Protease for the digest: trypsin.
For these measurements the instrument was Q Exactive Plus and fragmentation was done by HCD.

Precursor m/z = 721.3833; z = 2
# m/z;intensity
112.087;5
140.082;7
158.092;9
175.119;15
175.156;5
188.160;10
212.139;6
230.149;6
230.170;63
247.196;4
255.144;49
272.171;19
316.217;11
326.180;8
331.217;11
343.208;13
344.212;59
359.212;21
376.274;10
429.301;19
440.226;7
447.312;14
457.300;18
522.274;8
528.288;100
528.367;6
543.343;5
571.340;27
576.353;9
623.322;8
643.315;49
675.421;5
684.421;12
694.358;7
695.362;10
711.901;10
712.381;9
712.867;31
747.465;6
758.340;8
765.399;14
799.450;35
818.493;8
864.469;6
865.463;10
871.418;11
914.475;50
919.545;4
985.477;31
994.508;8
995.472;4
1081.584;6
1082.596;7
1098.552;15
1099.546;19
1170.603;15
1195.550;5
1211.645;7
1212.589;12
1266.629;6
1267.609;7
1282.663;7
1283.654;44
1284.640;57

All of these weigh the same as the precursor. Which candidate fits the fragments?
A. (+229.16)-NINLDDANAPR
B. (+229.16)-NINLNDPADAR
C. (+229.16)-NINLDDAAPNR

A, namely (+229.16)-NINLDDANAPR. A count of matched b and y ions gives 17 for A, 10 for B and 13 for C.

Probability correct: 0.99
Fragment annotation: 175.119 = y1+ | 272.171 = y2+ | 343.208 = y3+ | 528.288 = y5+ | 643.315 = y6+ | 758.340 = y7+ | 871.418 = y8+ | 985.477 = y9+ | 1098.552 = y10+ | 344.212 = b1+ | 457.300 = b2+ | 571.340 = b3+ | 684.421 = b4+ | 799.450 = b5+ | 914.475 = b6+ | 1099.546 = b8+ | 1170.603 = b9+ | 158.092 = y1-NH3+ | 255.144 = y2-NH3+ | 326.180 = y3-NH3+ | 440.226 = y4-NH3+ | 316.217 = a1+ | 429.301 = a2+ | 543.343 = a3+ | 712.381 = p-H2O++ | 712.867 = p-NH3++ | 112.087 = immonium R-NH3 | 230.170 = cleaved tag
Looks chimeric with: (+229.16)-EYTAAVEAK(+229.16)/2 at m/z 720.41, with 376.274 = y1+ | 447.312 = y2+ | 522.274 = b2+ | 576.353 = y3+ | 623.322 = b3+ | 675.421 = y4+ | 694.358 = b4+ | 765.399 = b5+ | 864.469 = b6+